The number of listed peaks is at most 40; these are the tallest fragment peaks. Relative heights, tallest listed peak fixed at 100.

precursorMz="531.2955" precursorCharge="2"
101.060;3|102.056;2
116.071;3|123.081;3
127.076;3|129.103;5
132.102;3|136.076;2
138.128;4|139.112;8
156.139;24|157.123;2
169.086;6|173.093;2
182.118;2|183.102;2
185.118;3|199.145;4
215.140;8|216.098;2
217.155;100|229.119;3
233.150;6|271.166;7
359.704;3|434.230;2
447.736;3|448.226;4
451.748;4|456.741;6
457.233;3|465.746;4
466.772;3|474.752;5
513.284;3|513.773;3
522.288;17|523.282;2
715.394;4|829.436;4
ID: ELRKGMNTL (secure)
Mods: none
Error: +6.1 ppm
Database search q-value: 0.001
Taxon: Mus musculus
Explained peaks: a1 = 102.056, y1 = 132.102, a2 = 215.140, y2 = 233.150, b8-18^2+ = 456.741, b8-17^2+ = 457.233, b8^2+ = 465.746, y8^2+ = 466.772, p-18^2+ = 522.288, b6 = 715.394, b7 = 829.436

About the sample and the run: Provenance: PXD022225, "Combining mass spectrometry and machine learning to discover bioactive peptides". Organism: Mus musculus. Conditions of this sample: material: brain; strain: C57BL/KS; genotype: Lepr db/+; health: lean control; time: age 15 weeks. Protease treatment was omitted before the peptides were measured. Fragmentation method: HCD.